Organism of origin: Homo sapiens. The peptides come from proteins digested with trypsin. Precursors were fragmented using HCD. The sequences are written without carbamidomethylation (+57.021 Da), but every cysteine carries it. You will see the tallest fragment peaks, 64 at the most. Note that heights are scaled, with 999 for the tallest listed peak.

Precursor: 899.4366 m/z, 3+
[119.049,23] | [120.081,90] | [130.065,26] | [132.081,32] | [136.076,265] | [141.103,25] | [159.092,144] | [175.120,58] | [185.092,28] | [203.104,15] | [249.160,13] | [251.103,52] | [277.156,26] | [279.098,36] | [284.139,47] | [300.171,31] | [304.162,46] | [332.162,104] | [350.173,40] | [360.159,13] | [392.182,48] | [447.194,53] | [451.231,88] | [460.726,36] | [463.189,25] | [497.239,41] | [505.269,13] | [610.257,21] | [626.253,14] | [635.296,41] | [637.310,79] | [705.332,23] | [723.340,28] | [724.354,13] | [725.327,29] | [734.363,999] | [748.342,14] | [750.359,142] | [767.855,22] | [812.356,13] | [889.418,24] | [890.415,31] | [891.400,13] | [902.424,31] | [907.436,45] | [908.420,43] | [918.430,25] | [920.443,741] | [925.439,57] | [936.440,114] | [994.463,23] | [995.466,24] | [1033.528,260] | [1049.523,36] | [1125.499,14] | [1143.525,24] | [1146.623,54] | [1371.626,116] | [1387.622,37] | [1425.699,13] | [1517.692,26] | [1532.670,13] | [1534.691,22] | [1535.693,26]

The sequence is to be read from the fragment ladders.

Neutral precursor mass: 2695.288 Da, from m/z 899.4366 at charge 3+.

Reading from the C-terminal end, the y series starts at water plus a proton (19.018):
y1 175.120: +156.102 = R
y2 304.162: +129.042 = E
y3 451.231: +147.069 = F
y4 637.310: +186.079 = W
y5 734.363: +97.053 = P
y6 920.443: +186.080 = W
y7 1033.528: +113.085 = L/I
y8 1146.623: +113.095 = L/I
Subtract the last y ion from the whole peptide (MH+): 1549.67 = a gap (residues unknown)

Stepping through the b ions from the N-terminus, beginning from a proton (1.007):
b2 203.104: +202.097 = possibly A + M, or T + T (order not shown)
b3 350.173: +147.069 = F
b4 497.239: +147.066 = F
b? 725.327: +228.088 = possibly M + P, or N + N (order not shown)
b? 812.356: +87.029 = S
b? 925.439: +113.083 = L/I
b? 1387.622: +462.183 = a gap (residues unknown)

Joining the ladders at b 1387.622 and y 1146.623: 163.06 = Y

Sequence with mass gaps: <202.097>FF<228.088>SL<462.183>YLLWPWFER. Any L could be I.

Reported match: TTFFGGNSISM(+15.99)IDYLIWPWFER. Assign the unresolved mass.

202.097 Da is TT, whose residues add up to 202.095.
228.088 Da is GGN, whose residues add up to 228.086.
462.183 Da is SM(+15.99)ID, whose residues add up to 462.178.
The peptide's calculated mass is 2695.278 Da.

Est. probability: 99%
Peak identities: 734.363 y5 | 920.443 y6 | 136.076 Imm-Y | 1033.528 y7 | 159.092 Imm-W | 332.162 b3-H2O | 120.081 Imm-F | 451.231 y3 | 637.310 y4 | 175.120 y1 | 925.439 b9 | 1146.623 y8 | 251.103 internal DY-CO | 392.182 internal IDY | 284.139 internal WP | 304.162 y2 | 907.436 b9-H2O | 908.420 b9-NH3 | 497.239 b4 | 350.173 b3 | 1387.622 b13 | 460.726 y6 2+ | 279.098 internal DY | 902.424 y6-H2O | 300.171 internal IW | 725.327 b7 | 185.092 b2-H2O | 277.156 internal YL | 463.189 internal SM(+15.99)ID | 995.466 b10-H2O iso1 | 994.463 b10-H2O | 203.104 b2 | 249.160 internal YL-CO | 812.356 b8 | 1532.670 b14-H2O | 505.269 internal IDYL